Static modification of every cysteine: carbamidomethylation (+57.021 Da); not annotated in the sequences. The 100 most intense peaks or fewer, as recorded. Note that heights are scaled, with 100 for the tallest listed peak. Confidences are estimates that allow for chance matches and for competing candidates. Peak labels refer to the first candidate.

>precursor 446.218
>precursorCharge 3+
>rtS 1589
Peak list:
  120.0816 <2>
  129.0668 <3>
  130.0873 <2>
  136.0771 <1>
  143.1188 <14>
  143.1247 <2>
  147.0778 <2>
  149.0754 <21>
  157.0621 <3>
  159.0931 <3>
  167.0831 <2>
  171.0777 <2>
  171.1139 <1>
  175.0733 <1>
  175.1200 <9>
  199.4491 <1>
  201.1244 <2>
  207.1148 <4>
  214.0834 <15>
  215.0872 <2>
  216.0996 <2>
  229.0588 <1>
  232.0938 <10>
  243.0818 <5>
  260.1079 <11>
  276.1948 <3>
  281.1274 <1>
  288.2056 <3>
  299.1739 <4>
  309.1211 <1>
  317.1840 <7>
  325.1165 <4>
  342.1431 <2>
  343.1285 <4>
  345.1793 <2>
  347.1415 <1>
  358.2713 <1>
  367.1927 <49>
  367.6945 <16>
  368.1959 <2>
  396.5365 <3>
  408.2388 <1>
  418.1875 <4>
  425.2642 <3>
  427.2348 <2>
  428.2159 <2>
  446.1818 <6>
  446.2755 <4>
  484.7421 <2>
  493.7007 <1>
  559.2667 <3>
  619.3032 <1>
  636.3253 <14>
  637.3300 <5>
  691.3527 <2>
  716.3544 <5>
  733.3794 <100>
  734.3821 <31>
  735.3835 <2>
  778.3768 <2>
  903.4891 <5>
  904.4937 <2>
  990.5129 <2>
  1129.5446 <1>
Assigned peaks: 175.1200 y1 +R, 288.2056 y2 +I, 425.2642 y3 +H, 636.3253 y6 +N(-nh3)GG, 733.3794 y7 +P, 367.1927 y7++, 903.4891 y9 +GI, 990.5129 y10 +S, 260.1079 b2 +MQ, 347.1415 b3 +S, 408.2388 y3-NH3, 619.3032 y6-NH3, 716.3544 y7-NH3, 243.0818 b2-NH3, 143.1188 int GI-CO, 147.0778 int SS-CO, 157.0621 int SS-H2O, 171.1139 int GI, 175.0733 int SS, 214.0834 int SSG-H2O, 216.0996 int QS, 232.0938 int SSG, 309.1211 int PN(-nh3)GG, 345.1793 int SSGI, 446.1818 int PN(-nh3)GGH, 559.2667 int PN(-nh3)GGHI, 215.0872 int SSG-H2O M+1, 367.6945 y7++ M+1, 368.1959 y7++ M+2, 637.3300 y6 M+1, 734.3821 y7 M+1, 735.3835 y7 M+2, 904.4937 y9 M+1
Best candidate: MQSSGIPN(-nh3)GGHIR (confidence 70%)
Measured neutral mass: 1335.632 Da

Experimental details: The protease used was trypsin. Instrument: Orbitrap Exploris 480 (fragmentation by HCD).